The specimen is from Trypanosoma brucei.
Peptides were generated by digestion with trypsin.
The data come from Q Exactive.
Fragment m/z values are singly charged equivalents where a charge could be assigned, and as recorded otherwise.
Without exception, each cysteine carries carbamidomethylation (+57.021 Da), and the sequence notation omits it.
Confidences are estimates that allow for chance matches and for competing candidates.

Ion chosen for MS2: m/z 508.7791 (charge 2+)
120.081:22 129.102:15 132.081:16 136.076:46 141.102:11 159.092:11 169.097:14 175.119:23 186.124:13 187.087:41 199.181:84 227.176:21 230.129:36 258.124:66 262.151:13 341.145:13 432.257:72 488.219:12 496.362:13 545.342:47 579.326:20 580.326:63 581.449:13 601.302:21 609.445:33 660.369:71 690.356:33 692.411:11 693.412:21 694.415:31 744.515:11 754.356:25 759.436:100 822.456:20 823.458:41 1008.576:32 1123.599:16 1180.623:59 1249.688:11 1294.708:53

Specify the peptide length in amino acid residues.
Residues: 9.

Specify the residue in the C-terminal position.
It is arginine (R).

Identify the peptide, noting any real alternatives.
AWVDLSIGR
Chance of being right: 99%

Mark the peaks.
mz,ion
159.092,immonium W
175.119,y1
230.129,a2
258.124,b2
432.257,y4
545.342,y5
660.369,y6
759.436,y7